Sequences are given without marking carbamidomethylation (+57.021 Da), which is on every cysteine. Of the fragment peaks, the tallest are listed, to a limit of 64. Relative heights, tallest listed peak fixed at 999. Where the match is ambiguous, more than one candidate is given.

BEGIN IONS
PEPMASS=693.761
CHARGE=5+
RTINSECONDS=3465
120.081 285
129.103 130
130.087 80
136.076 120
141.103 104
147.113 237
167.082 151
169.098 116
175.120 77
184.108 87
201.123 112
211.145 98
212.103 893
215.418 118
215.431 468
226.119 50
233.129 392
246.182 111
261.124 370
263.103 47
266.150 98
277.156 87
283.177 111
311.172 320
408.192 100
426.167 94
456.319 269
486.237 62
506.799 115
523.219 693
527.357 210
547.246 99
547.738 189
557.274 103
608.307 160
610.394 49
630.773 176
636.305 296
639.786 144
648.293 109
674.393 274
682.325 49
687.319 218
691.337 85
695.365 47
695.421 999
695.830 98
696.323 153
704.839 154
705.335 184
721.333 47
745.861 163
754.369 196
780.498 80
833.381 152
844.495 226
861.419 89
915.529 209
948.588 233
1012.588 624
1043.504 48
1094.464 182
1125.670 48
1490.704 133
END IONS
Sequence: QGPPHINHDDPSLVPNVPYFDLPAGLM[+15.9949]APLVK
Assignment confidence: 90%
Formula: C159H242N40O45S; Calculated monoisotopic mass: 3463.7598 Da; Matched intensity: 56%; From protein: Calcium homeostasis endoplasmic reticulum protein (CHERP, Q8IWX8); Protein's organism: Homo sapiens; Residues whose order the peaks leave open: Q1-S12, P15-D21, G25-L26, P29-L30
Matched peaks: [(147.11, "y_1"), (246.18, "y_2"), (456.32, "y_4"), (527.36, "y_5"), (674.39, "y_6"), (844.50, "y_8"), (915.53, "y_9"), (1012.59, "y_10"), (506.80, "y_10++"), (1125.67, "y_11"), (648.29, "b_12++"), (704.84, "b_13++"), (754.37, "b_14++"), (129.10, "y_1-H2O"), (130.09, "y_1-NH3"), (610.39, "y_6-CH4SO"), (780.50, "y_8-CH4SO"), (948.59, "y_10-CH4SO"), (1094.46, "b_10-NH3"), (547.25, "b_10-H2O++"), (547.74, "b_10-NH3++"), (639.79, "b_12-NH3++"), (695.83, "b_13-H2O++"), (696.32, "b_13-NH3++"), (1490.70, "b_14-NH3"), (745.86, "b_14-NH3++"), (226.12, "internal-PAG"), (311.17, "internal-VPN"), (408.19, "internal-PYF"), (426.17, "internal-YFD"), (486.24, "internal-PAGLM[+15.9949]"), (523.22, "internal-PYFD"), (557.27, "internal-PAGLM[+15.9949]A"), (636.31, "internal-PYFDL"), (120.08, "immonium F"), (136.08, "immonium Y"), (705.34, "b_13++ 13C")]

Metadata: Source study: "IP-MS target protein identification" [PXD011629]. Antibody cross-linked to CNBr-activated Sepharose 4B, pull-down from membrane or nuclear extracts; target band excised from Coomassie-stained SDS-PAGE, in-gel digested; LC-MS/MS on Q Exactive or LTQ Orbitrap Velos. Conditions of this sample: material: SDS-PAGE gel band of immunoprecipitate; treatment: immunoprecipitation with monoclonal antibody; extract: antibody pull-down, in-gel digest. Protein cleavage by trypsin. Note that fragmentation was by HCD.